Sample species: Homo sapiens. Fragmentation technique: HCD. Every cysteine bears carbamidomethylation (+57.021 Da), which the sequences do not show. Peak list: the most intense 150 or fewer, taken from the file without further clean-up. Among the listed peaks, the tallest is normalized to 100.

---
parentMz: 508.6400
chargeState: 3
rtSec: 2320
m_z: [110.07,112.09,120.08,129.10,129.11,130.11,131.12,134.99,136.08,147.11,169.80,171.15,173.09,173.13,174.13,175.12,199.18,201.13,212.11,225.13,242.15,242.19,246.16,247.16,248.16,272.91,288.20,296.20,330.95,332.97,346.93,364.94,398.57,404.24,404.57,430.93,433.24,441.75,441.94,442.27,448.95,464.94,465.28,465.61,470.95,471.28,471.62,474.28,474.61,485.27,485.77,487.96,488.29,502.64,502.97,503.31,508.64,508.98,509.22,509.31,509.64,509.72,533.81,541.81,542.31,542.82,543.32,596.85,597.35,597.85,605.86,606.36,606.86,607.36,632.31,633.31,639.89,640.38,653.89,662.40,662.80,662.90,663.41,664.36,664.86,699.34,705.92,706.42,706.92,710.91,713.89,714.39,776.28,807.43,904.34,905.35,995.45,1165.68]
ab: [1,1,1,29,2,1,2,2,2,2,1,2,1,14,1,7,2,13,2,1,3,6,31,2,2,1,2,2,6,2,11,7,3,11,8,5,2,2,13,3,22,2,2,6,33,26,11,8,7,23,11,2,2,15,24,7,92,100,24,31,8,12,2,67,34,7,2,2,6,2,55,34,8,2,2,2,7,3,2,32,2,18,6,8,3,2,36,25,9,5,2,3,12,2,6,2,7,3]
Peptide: LSLKLSHTRLEAR (prob. 99%)
Molecular formula: C66H118N22O19 | Theoretical neutral mass: 1522.8944 Da | Error: +2.5 ppm | Intensity explained: 78% | Source protein: Tektin-2 (TEKT2, Q9UIF3) | Measured neutral mass: 1522.898 Da | Order taken from the database: H7-R9, L10-E11
Ion assignments:
508.98	parent 3+ isotope
508.64	parent 3+
541.81	y9 2+
605.86	y10 2+
705.92	y12 2+
542.31	y9 2+ isotope
606.36	y10 2+ isotope
470.95	y12 3+
662.40	y11 2+
246.16	y2
509.31	parent 3+ 2nd isotope
471.28	y12 3+ isotope
706.42	y12 2+ isotope
502.97	parent-NH3 3+
485.27	y8 2+
662.90	y11 2+ isotope
502.64	parent-H2O 3+
173.13	a2
441.94	y11 3+
201.13	b2
485.77	y8 2+ isotope
471.62	y12 3+ 2nd isotope
404.24	y10 3+
706.92	y12 2+ 2nd isotope
606.86	y10 2+ 2nd isotope
404.57	y10 3+ isotope
509.64	parent 3+ 3rd isotope
175.12	y1
639.89	b11 2+
542.82	y9 2+ 2nd isotope
503.31	parent-NH3 3+ isotope
663.41	y11 2+ 2nd isotope
242.19	int(LK)
597.35	y10-NH3 2+
640.38	b11 2+ isotope
596.85	y10-H2O 2+
607.36	y10 2+ 3rd isotope
653.89	y11-NH3 2+
247.16	y2 isotope
488.29	y4
543.32	y9 2+ 3rd isotope
597.85	y10-NH3 2+ isotope
441.75	y7 2+
433.24	y7-NH3 2+
296.20	b3-H2O
174.13	a2 isotope
110.07	immonium H
112.09	immonium R-NH3